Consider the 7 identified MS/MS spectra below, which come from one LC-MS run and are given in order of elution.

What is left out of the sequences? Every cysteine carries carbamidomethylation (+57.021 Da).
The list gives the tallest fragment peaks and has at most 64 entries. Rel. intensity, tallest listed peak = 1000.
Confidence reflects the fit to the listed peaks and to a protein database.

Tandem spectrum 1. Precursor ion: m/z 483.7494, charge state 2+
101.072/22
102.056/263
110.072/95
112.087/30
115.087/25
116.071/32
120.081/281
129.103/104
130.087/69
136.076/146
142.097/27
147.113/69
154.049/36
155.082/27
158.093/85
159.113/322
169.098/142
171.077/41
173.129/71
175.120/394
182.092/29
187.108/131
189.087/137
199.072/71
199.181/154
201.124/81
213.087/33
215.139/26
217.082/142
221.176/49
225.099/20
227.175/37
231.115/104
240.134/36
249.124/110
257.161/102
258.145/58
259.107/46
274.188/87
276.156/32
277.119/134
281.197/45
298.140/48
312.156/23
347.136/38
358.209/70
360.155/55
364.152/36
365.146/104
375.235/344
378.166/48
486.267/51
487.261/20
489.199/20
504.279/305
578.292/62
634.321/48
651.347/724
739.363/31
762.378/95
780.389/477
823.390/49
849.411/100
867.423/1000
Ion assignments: 102.06 [immonium E]; 112.09 [immonium R-NH3]; 120.08 [immonium F]; 158.09 [y1-NH3]; 159.11 [a2]; 169.10 [b2-H2O]; 173.13 [internal-TV-CO]; 175.12 [y1]; 187.11 [b2]; 189.09 [internal-SE-CO]; 199.07 [internal-SE-H2O]; 201.12 [internal-TV]; 217.08 [internal-SE]; 249.12 [internal-EF-CO]; 257.16 [y2-NH3]; 259.11 [internal-EF-H2O]; 274.19 [y2]; 277.12 [internal-EF]; 298.14 [b3-H2O]; 358.21 [y3-NH3]; 360.16 [internal-FET-H2O]; 364.15 [internal-SEF]; 375.24 [y3]; 378.17 [internal-FET]; 486.27 [y4-H2O]; 504.28 [y4]; 634.32 [y5-NH3]; 651.35 [y5]; 762.38 [y6-H2O]; 780.39 [y6]; 849.41 [y7-H2O]; 867.42 [y7]
ID: VSEFETVR (very strong, 99%)

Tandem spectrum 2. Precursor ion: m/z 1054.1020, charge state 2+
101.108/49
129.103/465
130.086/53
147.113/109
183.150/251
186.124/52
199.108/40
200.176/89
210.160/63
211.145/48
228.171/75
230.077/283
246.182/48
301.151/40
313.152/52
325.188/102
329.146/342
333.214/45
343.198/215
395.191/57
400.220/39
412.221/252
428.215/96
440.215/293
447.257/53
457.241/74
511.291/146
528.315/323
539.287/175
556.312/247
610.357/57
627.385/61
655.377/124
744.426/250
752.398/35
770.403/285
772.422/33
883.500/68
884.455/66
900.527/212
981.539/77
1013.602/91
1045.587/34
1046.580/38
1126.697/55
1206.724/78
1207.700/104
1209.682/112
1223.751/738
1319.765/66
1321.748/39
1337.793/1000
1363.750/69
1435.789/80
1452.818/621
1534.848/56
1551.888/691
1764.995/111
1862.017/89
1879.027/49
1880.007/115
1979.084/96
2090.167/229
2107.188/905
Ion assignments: 101.11 [a1]; 129.10 [y1-H2O]; 130.09 [y1-NH3]; 147.11 [y1]; 200.18 [a2]; 210.16 [b2-H2O]; 211.15 [b2-NH3]; 228.17 [b2]; 230.08 [internal-DN]; 246.18 [y2]; 301.15 [internal-NSV]; 325.19 [b3-H2O]; 329.15 [internal-VDN]; 333.21 [y3]; 343.20 [b3]; 412.22 [internal-PSLN]; 428.22 [internal-VDNV]; 440.22 [b4-NH3]; 447.26 [y4]; 457.24 [b4]; 528.32 [a5]; 539.29 [b5-NH3]; 556.31 [b5]; 627.39 [a6]; 655.38 [b6]; 744.43 [y7]; 752.40 [b7-H2O]; 770.40 [b7]; 883.50 [y8-NH3]; 884.46 [b8]; 900.53 [y8]; 981.54 [y18-NH3^2]; 1013.60 [y9]; 1045.59 [p-NH3^2]; 1126.70 [y10]; 1206.72 [y11-NH3]; 1223.75 [y11]; 1337.79 [y12]; 1435.79 [y13-NH3]; 1452.82 [y13]; 1534.85 [y14-NH3]; 1551.89 [y14]; 1765.00 [y16]; 1862.02 [b17]; 1979.08 [y18]; 2107.19 [p]
ID: KVDNVVDNPILRPSLNSVK (very strong, 99%)

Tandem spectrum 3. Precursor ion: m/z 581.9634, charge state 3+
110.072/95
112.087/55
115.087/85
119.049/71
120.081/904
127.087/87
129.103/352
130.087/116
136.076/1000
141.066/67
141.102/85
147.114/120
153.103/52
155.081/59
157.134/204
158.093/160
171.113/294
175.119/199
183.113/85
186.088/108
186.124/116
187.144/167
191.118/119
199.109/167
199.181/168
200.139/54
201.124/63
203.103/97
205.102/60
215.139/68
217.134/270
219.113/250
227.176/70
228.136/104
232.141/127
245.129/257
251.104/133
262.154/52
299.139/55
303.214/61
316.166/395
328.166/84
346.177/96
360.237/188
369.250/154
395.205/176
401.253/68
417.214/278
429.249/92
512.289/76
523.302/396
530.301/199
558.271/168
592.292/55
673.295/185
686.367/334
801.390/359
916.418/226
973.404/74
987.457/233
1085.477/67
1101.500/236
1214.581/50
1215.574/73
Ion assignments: 112.09 [immonium R-NH3]; 120.08 [immonium F]; 129.10 [y1-H2O]; 130.09 [y1-NH3]; 136.08 [immonium Y]; 147.11 [y1]; 158.09 [internal-NA-CO]; 171.11 [a2]; 186.09 [internal-NA]; 191.12 [internal-FA-CO]; 199.11 [b2]; 199.18 [internal-II-CO]; 200.14 [internal-IN-CO]; 217.13 [internal-PF-CO]; 219.11 [internal-FA]; 227.18 [internal-II]; 228.14 [internal-IN]; 245.13 [internal-PF]; 262.15 [y4^2]; 303.21 [y2]; 316.17 [internal-PFA]; 328.17 [b3-H2O]; 346.18 [b3]; 360.24 [y3]; 417.21 [b4]; 429.25 [internal-PFAI]; 512.29 [b5-H2O]; 523.30 [y4]; 530.30 [b5]; 686.37 [y5]; 801.39 [y6]; 916.42 [y7]; 987.46 [y8]; 1101.50 [y9]; 1214.58 [y10]; 1215.57 [y10 13C]
ID: TPFAIINADDYYGRK (very strong, 99%)

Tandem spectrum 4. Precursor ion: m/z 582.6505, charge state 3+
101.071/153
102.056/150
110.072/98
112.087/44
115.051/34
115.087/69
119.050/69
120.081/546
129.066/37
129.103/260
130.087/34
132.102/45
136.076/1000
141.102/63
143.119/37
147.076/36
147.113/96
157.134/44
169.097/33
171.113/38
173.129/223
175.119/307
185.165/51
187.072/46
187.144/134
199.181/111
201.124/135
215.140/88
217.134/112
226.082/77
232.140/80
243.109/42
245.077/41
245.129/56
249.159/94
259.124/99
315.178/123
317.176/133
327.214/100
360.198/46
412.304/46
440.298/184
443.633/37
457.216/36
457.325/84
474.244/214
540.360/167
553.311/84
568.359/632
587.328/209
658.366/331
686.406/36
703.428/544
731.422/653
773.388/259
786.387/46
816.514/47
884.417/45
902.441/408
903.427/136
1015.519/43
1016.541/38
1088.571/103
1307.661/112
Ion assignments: 101.07 [immonium Q]; 102.06 [immonium E]; 112.09 [immonium R-NH3]; 136.08 [immonium Y]; 143.12 [internal-VA-CO]; 171.11 [internal-VA]; 175.12 [y1]; 187.07 [internal-DA]; 232.14 [y2]; 243.11 [internal-NQ]; 245.08 [internal-ED]; 327.21 [b3]; 360.20 [y3]; 412.30 [a4]; 440.30 [b4]; 457.22 [y4-NH3]; 474.24 [y4]; 540.36 [a5]; 568.36 [b5]; 587.33 [y5]; 658.37 [y6]; 703.43 [a6]; 731.42 [b6]; 773.39 [y7]; 884.42 [y8-H2O]; 902.44 [y8]; 1015.52 [y9]; 1088.57 [b9]
ID: RVALQYIEDALNQGR (very strong, 99%)

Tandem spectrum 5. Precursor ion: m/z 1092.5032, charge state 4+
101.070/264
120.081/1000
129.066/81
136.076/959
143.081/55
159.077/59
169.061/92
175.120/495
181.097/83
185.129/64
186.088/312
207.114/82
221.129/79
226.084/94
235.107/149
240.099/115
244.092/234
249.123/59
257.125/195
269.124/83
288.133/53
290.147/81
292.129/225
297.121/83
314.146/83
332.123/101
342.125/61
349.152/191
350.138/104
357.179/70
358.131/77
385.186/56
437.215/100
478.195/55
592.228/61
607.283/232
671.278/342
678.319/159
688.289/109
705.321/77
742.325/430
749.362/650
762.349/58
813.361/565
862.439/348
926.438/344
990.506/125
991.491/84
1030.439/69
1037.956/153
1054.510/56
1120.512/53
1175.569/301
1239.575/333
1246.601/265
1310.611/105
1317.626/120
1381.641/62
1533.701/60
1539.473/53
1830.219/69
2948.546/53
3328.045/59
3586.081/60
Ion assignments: 101.07 [immonium Q]; 120.08 [immonium F]; 129.07 [internal-AG]; 136.08 [immonium Y]; 143.08 [internal-AA]; 159.08 [internal-GT]; 175.12 [y1]; 185.13 [internal-IA]; 186.09 [internal-AN]; 207.11 [a2]; 221.13 [internal-TF-CO]; 226.08 [internal-NE-H2O]; 235.11 [b2]; 244.09 [internal-NE]; 249.12 [internal-TF]; 257.13 [internal-QQ]; 290.15 [y2]; 292.13 [internal-YQ]; 314.15 [internal-GQQ]; 332.12 [b3-NH3]; 349.15 [b3]; 350.14 [internal-FSD]; 357.18 [internal-ENL]; 385.19 [internal-AGQQ]; 437.22 [y3]; 478.20 [b4]; 592.23 [b5]; 607.28 [y5-CH4SO]; 671.28 [y5]; 678.32 [y6-CH4SO]; 688.29 [b6-NH3]; 705.32 [b6]; 742.33 [y6]; 749.36 [y7-CH4SO]; 762.35 [b7]; 813.36 [y7]; 862.44 [y8-CH4SO]; 926.44 [y8]; 990.51 [y9-CH4SO]; 1037.96 [b18^2]; 1054.51 [y9]; 1239.58 [y11]; 1310.61 [y12]; 1381.64 [y13]
ID: YANENLGTNIEMHPEDFVYQGTFSDIAAGQQIAASM[+15.9949]FDR (strong, 90%)

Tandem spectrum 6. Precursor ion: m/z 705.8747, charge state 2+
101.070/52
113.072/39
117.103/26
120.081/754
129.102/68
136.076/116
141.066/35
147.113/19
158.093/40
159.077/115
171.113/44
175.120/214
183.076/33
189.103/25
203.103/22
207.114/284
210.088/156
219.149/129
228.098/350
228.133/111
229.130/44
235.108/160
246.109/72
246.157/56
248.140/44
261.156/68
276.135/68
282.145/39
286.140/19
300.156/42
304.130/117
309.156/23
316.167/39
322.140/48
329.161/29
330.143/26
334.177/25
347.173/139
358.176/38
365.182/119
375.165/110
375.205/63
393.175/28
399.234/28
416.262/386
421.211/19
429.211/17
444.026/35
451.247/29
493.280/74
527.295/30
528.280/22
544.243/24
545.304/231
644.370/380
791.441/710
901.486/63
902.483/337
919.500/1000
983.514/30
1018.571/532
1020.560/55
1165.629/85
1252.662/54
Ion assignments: 101.07 [immonium Q]; 120.08 [immonium F]; 141.07 [b2-H2O]; 158.09 [y1-NH3]; 159.08 [b2]; 171.11 [internal-GL]; 175.12 [y1]; 207.11 [internal-SF-CO]; 228.10 [b3-H2O]; 228.13 [internal-VQ]; 229.13 [y2-NH3]; 235.11 [internal-SF]; 246.11 [b3]; 246.16 [y2]; 248.14 [internal-QF-CO]; 276.14 [internal-QF]; 282.15 [internal-EGL-H2O]; 286.14 [internal-VEG]; 300.16 [internal-EGL]; 304.13 [internal-SSF-H2O]; 316.17 [internal-SFV-H2O]; 322.14 [internal-SSF]; 334.18 [internal-SFV]; 365.18 [a4]; 375.17 [b4-H2O]; 375.21 [internal-FVQ]; 393.18 [b4]; 399.23 [y4-NH3]; 416.26 [y4]; 421.21 [internal-SSFV]; 451.25 [y8-H2O^2]; 527.30 [y5-H2O]; 528.28 [y5-NH3]; 545.30 [y5]; 644.37 [y6]; 791.44 [y7]; 901.49 [y8-H2O]; 902.48 [y8-NH3]; 919.50 [y8]; 1018.57 [y9]; 1165.63 [y10]; 1252.66 [y11]
ID: ASSFVQFVEGLAR (very strong, 99%)

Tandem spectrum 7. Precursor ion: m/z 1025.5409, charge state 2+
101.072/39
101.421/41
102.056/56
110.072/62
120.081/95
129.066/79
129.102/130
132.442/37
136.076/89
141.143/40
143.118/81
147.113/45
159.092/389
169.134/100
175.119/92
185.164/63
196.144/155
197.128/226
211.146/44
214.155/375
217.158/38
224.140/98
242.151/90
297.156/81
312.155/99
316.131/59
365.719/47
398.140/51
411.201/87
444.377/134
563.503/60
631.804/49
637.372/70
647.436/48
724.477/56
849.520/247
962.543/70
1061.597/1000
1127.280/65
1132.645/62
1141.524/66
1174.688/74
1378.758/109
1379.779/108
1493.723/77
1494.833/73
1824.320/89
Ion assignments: 101.07 [a1]; 102.06 [immonium E]; 120.08 [immonium F]; 136.08 [immonium Y]; 159.09 [immonium W]; 175.12 [y1]; 211.15 [internal-IP]; 214.16 [a2]; 224.14 [b2-H2O]; 242.15 [b2]; 312.16 [internal-PDV]; 316.13 [internal-WE]; 411.20 [b3-NH3]; 637.37 [y5]; 849.52 [y7]; 1061.60 [y9]; 1174.69 [y10]; 1378.76 [y12]
ID: QIWEDGFIPDVIYVSLR (strong, 90%)

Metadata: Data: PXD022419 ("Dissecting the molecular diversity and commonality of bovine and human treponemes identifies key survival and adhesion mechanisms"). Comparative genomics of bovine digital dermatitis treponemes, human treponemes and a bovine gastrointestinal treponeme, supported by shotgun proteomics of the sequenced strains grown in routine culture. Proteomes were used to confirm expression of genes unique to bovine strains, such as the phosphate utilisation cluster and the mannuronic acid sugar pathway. Recorded for this sample: material: cell pellet. Cleavage enzyme: trypsin. Analysis was carried out on Q Exactive.